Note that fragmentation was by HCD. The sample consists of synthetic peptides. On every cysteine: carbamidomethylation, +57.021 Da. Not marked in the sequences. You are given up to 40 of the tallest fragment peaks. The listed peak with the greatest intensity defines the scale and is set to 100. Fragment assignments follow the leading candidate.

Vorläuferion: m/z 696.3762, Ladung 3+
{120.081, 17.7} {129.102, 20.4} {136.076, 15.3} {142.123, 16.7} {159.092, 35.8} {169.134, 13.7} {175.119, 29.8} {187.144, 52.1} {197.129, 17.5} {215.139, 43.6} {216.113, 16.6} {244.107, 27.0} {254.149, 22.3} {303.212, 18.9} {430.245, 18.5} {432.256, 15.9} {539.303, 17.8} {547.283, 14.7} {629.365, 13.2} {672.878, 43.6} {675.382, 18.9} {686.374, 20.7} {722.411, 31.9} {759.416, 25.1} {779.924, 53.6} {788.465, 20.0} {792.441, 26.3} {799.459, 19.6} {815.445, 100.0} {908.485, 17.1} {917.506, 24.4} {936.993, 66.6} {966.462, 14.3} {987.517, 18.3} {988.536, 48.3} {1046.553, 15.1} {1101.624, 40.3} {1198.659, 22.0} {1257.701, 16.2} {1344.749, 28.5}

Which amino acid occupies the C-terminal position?
That is arginine (R).

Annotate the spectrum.
175.119 y1 +R; 303.212 y2 +K; 432.256 y3 +E; 547.283 y4 +D; 675.382 y5 +K; 788.465 y6 +L; 917.506 y7 +E; 988.536 y8 +A; 1101.624 y9 +L; 629.365 y11++ +GV; 1344.749 y12 +S; 672.878 y12++; 722.411 y13++ +V; 779.924 y14++ +D; 815.445 y15++ +A; 908.485 y16++ +W; 936.993 y17++ +G; 987.517 y18++ +T; 215.139 b2 +LT; 197.129 b2-H2O; 254.149 b3-H2O; 187.144 a2; 216.113 int. GW-CO; 244.107 int. GW; 159.092 imm. W

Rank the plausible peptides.
LTGWADVSGVLAELKDEKR
Match confidence: 0.99
Other possibilities: -

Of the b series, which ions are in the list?
b2.

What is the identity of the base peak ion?
Peak m/z 815.445 -> y15++: the last 15 residues (ADVSGVLAELKDEKR), charge 2+.

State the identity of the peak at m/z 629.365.
Assignment for m/z 629.365: y11++, i.e. the last 11 residues (GVLAELKDEKR), charge 2+.

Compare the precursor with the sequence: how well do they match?
Theoretical m/z = 696.3759, thus error = +0.4 ppm.